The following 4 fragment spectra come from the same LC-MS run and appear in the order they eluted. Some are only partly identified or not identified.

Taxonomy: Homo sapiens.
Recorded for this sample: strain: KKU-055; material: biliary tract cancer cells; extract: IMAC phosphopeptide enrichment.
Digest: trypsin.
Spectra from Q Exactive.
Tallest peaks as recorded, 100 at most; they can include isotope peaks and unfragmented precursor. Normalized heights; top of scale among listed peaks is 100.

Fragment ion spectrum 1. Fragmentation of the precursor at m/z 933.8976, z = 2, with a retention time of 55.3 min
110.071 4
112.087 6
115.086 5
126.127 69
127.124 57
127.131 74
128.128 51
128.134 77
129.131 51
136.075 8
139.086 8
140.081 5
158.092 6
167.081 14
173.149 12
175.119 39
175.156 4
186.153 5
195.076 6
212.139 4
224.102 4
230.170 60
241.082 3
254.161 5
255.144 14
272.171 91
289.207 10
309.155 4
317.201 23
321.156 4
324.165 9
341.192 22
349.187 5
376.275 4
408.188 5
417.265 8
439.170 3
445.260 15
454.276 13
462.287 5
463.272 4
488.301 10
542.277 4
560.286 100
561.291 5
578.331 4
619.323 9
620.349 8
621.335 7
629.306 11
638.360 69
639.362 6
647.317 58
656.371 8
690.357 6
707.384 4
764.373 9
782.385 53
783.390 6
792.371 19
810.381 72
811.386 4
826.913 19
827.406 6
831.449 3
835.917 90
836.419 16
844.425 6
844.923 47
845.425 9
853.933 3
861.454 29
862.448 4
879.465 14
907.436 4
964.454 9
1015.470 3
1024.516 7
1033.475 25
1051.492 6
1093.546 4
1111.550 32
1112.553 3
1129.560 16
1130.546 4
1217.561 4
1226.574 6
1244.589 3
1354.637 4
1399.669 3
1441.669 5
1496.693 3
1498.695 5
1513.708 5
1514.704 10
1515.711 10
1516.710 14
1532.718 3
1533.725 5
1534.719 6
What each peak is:
mz,ion
112.087,imm(R-NH3)
126.127,reporter ion
127.124,reporter ion
127.131,reporter ion
128.128,reporter ion
128.134,reporter ion
129.131,reporter ion
136.075,imm(Y)
158.092,y1-NH3
175.119,y1
230.170,tag ion
254.161,y2-H2O
255.144,y2-NH3
272.171,y2
289.207,a1
317.201,b1
341.192,y3-H3PO4
417.265,a2
439.170,y3
445.260,b2
454.276,y4-H3PO4
542.277,b3-H2O
560.286,b3
561.291,b3 isotope
619.323,a4
629.306,b4-H2O
638.360,y6-H3PO4
639.362,y6-H3PO4 isotope
647.317,b4
782.385,a5
783.390,a5 isotope
792.371,b5-H2O
810.381,b5
811.386,b5 isotope
907.436,b6
964.454,b7
1033.475,b8-H3PO4
1217.561,b10-H3PO4
Candidates:
1. [TMT6plex]-SQDSYPGS[Phospho]PSLS[Phospho]PR 95%
Explained intensity: 67% | Bonds covered: 10 of 13 | Protein: Ran-binding protein 10 (RANBP10, Q6VN20) | Position in protein: 358-371

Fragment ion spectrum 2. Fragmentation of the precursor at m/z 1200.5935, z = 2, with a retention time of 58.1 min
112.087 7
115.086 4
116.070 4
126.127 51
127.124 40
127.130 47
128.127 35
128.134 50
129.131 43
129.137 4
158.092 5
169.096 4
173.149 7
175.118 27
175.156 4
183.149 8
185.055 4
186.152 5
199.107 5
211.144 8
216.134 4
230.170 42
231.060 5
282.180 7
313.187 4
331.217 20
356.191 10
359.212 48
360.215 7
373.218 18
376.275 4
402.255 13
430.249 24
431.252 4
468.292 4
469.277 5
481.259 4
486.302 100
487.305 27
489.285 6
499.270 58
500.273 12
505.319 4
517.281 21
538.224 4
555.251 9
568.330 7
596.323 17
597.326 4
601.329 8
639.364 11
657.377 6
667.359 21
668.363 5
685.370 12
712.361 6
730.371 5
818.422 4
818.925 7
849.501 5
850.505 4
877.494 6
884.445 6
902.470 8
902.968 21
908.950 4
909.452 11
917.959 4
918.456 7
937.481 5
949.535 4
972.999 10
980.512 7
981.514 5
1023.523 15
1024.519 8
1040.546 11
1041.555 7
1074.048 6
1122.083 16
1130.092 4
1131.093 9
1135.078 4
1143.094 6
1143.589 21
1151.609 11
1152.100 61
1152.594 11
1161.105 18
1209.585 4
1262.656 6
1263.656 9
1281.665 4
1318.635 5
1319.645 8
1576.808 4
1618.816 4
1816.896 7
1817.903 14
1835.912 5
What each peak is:
mz,ion
112.087,imm(R-NH3)
126.127,reporter ion
127.124,reporter ion
127.130,reporter ion
128.127,reporter ion
128.134,reporter ion
129.131,reporter ion
129.137,reporter ion
158.092,y1-NH3
169.096,PA internal
175.118,y1
183.149,PL-CO internal
199.107,PT internal
211.144,PL internal
230.170,tag ion
282.180,APL internal
313.187,LAQ internal
331.217,a1
356.191,y3-NH3
359.212,b1
360.215,b1 isotope
373.218,y3
402.255,a2
430.249,b2
431.252,b2 isotope
468.292,y4-H2O
469.277,y4-NH3
486.302,y4
487.305,y4 isotope
499.270,b3-H3PO4
500.273,b3-H3PO4 isotope
555.251,PGRED internal
596.323,b4-H3PO4
597.326,b4-H3PO4 isotope
601.329,y5
667.359,b5-H3PO4
668.363,b5-H3PO4 isotope
712.361,y6-H2O
730.371,y6
818.422,y15++
818.925,y15++ isotope
877.494,b7-H3PO4
902.470,y17++
908.950,b16-H3PO4++
1023.523,y9-NH3
1024.519,y9-NH3 isotope
1040.546,y9
1041.555,y9 isotope
1151.609,precursor-H3PO4++
1209.585,y11-NH3
1262.656,b11-H3PO4
1618.816,y15-NH3
1816.896,b16-H3PO4
1817.903,b16-H3PO4 isotope
Candidates:
1. [TMT6plex]-EAS[Phospho]PAPLAQGEPGREDLPTR 99%
Explained intensity: 70% | Bonds covered: 10 of 19 | Protein: PHD and RING finger domain-containing protein 1 (PHRF1, Q9P1Y6) | Position in protein: 1200-1219

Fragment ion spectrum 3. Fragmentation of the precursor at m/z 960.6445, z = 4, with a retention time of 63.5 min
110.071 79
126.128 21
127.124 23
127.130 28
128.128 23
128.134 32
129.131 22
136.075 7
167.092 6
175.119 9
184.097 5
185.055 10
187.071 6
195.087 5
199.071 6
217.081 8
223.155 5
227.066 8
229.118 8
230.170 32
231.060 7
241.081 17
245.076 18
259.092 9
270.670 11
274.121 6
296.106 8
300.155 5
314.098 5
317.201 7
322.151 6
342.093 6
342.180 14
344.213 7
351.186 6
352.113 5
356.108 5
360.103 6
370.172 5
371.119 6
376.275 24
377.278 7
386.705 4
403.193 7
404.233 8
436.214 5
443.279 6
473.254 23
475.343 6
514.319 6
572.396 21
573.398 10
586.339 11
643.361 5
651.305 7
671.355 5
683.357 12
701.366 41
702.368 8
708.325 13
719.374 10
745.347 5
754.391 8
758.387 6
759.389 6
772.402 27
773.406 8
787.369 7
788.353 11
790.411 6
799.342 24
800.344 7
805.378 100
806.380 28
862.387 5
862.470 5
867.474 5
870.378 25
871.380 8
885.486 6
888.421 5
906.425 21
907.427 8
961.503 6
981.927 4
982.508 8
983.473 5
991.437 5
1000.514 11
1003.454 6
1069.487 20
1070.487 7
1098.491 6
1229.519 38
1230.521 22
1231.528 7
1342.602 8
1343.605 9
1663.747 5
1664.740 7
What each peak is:
mz,ion
110.071,imm(H)
126.128,reporter ion
127.124,reporter ion
127.130,reporter ion
128.128,reporter ion
128.134,reporter ion
129.131,reporter ion
136.075,imm(Y)
167.092,GH-CO internal
175.119,y1
187.071,DA internal
195.087,GH internal
199.071,SE-H2O internal
217.081,SE internal
229.118,LD internal
230.170,tag ion
274.121,IC[Carbamidomethyl] internal
300.155,LDA internal
317.201,b1
322.151,PSH internal
370.172,PGSQ internal
403.193,y8++
404.233,b2
436.214,y4
473.254,b3-H3PO4
586.339,b4-H3PO4
651.305,y6
701.366,b5-H3PO4
702.368,b5-H3PO4 isotope
708.325,y7
772.402,b6-H3PO4
773.406,b6-H3PO4 isotope
787.369,y8-H2O
788.353,y8-NH3
799.342,b5
800.344,b5 isotope
805.378,y8
806.380,y8 isotope
870.378,b6
871.380,b6 isotope
885.486,b7-H3PO4
888.421,y9-H2O
906.425,y9
907.427,y9 isotope
1000.514,b8-H3PO4
1069.487,y10
1070.487,a8
1098.491,b8
1229.519,y11
1230.521,y11 isotope
1231.528,y11 2nd isotope
1342.602,y12
1343.605,y12 isotope
1663.747,y15
1664.740,y15 isotope
Candidates:
1. [TMT6plex]-SSS[Phospho]LDALDADSEGEGHS[Phospho]EPSHIC[Carbamidomethyl]YTPGSQSSSR 55%
2. [TMT6plex]-SSS[Phospho]LDALDADS[Phospho]EGEGHSEPSHIC[Carbamidomethyl]YTPGSQSSSR 35%
Protein: Rho guanine nucleotide exchange factor 28 (ARHGEF28, Q8N1W1) | Position in protein: 476-508

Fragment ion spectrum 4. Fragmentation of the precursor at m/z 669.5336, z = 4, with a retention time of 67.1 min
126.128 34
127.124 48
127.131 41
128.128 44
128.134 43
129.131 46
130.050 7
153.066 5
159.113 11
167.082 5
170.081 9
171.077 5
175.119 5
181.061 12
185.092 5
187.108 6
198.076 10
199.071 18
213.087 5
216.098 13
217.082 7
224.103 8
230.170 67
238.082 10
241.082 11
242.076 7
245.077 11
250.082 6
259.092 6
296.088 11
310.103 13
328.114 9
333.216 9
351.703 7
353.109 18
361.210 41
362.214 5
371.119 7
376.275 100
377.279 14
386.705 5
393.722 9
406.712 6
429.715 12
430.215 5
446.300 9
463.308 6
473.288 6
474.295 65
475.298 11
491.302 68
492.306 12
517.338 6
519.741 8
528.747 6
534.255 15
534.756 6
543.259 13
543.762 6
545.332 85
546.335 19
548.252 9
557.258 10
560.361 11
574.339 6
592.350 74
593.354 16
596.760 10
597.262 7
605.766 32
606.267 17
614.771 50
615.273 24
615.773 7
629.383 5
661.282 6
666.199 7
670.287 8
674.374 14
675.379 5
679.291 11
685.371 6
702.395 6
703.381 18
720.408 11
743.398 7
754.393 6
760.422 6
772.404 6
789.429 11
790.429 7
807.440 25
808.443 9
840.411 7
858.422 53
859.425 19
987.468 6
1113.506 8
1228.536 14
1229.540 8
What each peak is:
mz,ion
126.128,reporter ion
127.124,reporter ion
127.131,reporter ion
128.128,reporter ion
128.134,reporter ion
129.131,reporter ion
159.113,SV-CO internal
187.108,SV internal
199.071,ES-H2O internal
216.098,SQ internal
217.082,ES internal
230.170,tag ion
241.082,EE-H2O internal
245.077,DE internal
259.092,EE internal
333.216,a1
351.703,y4-H2O++
361.210,b1
362.214,b1 isotope
376.275,y1
377.279,y1 isotope
446.300,a2
473.288,y2-H2O
474.295,b2
475.298,b2 isotope
491.302,y2
492.306,y2 isotope
517.338,a3
545.332,b3
546.335,b3 isotope
574.339,y3-H2O
592.350,y3
593.354,y3 isotope
674.374,b4
675.379,b4 isotope
702.395,y4-H2O
703.381,y4-NH3
720.408,y4
743.398,b5-H3PO4
789.429,y5-H2O
790.429,y5-H2O isotope
807.440,y5
808.443,y5 isotope
858.422,b6-H3PO4
859.425,b6-H3PO4 isotope
987.468,b7-H3PO4
Candidates:
1. [TMT6plex]-MLAES[Phospho]DES[Phospho]GDEESVSQTDK[TMT6plex] 65%
2. [TMT6plex]-MLAES[Phospho]DESGDEES[Phospho]VSQTDK[TMT6plex] 35%
Protein: Oxysterol-binding protein 1 (OSBP, P22059) | Position in protein: 186-204